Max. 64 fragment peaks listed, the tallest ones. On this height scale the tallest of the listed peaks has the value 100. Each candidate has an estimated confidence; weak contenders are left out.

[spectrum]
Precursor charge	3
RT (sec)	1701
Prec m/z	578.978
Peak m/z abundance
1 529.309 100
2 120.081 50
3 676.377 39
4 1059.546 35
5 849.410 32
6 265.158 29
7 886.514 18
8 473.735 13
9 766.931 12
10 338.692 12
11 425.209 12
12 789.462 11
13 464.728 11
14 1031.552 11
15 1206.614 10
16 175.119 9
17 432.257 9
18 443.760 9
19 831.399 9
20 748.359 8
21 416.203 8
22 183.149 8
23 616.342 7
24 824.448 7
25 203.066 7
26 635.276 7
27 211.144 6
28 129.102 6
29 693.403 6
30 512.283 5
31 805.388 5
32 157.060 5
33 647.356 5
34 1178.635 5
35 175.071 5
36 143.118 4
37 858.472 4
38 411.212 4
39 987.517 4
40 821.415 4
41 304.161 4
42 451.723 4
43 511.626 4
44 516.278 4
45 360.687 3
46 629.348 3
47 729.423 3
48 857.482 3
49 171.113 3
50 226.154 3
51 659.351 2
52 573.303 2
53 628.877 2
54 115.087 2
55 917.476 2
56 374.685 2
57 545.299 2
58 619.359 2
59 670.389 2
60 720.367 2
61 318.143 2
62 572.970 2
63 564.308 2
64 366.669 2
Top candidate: SDFERLTPLFPKER
Conf.: confident
Also possible: none
Elemental formula: C79H123N21O23 | Theoretical neutral mass: 1733.9101 Da | Explained intensity: 86% | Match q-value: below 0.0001 | Protein: Transcription termination factor Rho (rho, B2UR37) | Precursor neutral mass: 1733.912 Da | Order not shown by the fragments: none
What each peak is: y1 at 175.119, y2 at 304.161, y3 at 432.257, y4 at 529.309, y4^2 at 265.158, y5 at 676.377, y5^2 at 338.692, y6 at 789.462, y7 at 886.514, y7^2 at 443.760, y10^2 at 628.877, y11^2 at 693.403, y12^2 at 766.931, y12^3 at 511.626, y13^2 at 824.448, b2 at 203.066, b5 at 635.276, b5^2 at 318.143, b6 at 748.359, b6^2 at 374.685, b7 at 849.410, b7^2 at 425.209, b8^2 at 473.735, b9 at 1059.546, b10 at 1206.614, y4-NH3 at 512.283, y5-NH3 at 659.351, b7-H2O at 831.399, b7-H2O^2 at 416.203, b8-H2O^2 at 464.728, a2 at 175.071, a6 at 720.367, a7 at 821.415, a9 at 1031.552, precursor-H2O^3 at 572.970, precursor-NH3^3 at 573.303, int. PL-CO at 183.149, int. PL at 211.144, int. PK at 226.154, Imm-F at 120.081

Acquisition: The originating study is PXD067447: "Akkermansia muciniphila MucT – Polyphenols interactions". The sample comes from Akkermansia muciniphila ATCC BAA-835. Conditions of this sample: strain: MucT (ATCC BAA-835); material: cells; medium: basal medium; treatment: vehicle control; time: 21 h. Digestion: trypsin. MS2 spectra: HCD, acquired on Orbitrap Exploris 480.